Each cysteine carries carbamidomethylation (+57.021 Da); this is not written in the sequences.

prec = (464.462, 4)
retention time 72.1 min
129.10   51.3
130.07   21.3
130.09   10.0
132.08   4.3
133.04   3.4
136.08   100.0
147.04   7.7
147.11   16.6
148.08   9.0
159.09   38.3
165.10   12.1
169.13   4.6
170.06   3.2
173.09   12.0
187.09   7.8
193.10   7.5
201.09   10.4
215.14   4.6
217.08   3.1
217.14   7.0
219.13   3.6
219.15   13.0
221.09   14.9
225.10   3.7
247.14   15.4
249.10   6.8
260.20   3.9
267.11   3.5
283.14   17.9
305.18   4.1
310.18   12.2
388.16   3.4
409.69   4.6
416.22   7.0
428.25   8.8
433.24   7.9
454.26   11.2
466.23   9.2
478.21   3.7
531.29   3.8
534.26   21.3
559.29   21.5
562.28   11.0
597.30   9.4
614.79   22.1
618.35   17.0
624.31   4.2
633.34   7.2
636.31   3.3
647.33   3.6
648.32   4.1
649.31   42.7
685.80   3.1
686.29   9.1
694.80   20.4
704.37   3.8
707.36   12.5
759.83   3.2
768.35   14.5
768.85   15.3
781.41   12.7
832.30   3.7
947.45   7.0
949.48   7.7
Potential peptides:
- YGVFCSGHNEAVSHYK - 99%
Formula: C82H115N23O25S | Bond coverage: 10 of 15 | Protein match: Rho guanine nucleotide exchange factor 18 (ARHGEF18, Q6ZSZ5) | Protein positions: 550-565 | Species: Homo sapiens
Explained peaks: y1-H2O (129.10) | y1-NH3 (130.09) | immonium C(cam) (133.04) | immonium Y (136.08) | y1 (147.11) | a2 (193.10) | b2 (221.09) | y2 (310.18) | y4 (534.26) | y11^2+ (614.79) | y5 (633.34) | y12-H2O^2+ (685.80) | y12-NH3^2+ (686.29) | y12^2+ (694.80) | y6 (704.37) | y13-NH3^2+ (759.83) | y13^2+ (768.35) | y13^2+ isotope (768.85) | y8 (947.45)

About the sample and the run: The sample was taken from Homo sapiens. Sample details: material: peripheral blood mononuclear cell nuclear extract; treatment: none (nuclear proteome); extract: nuclear extract, FASP digest; method: label-free, SAX fractionation; fraction: SAX pH 8. Cleaved with trypsin. Fragmentation mode: HCD.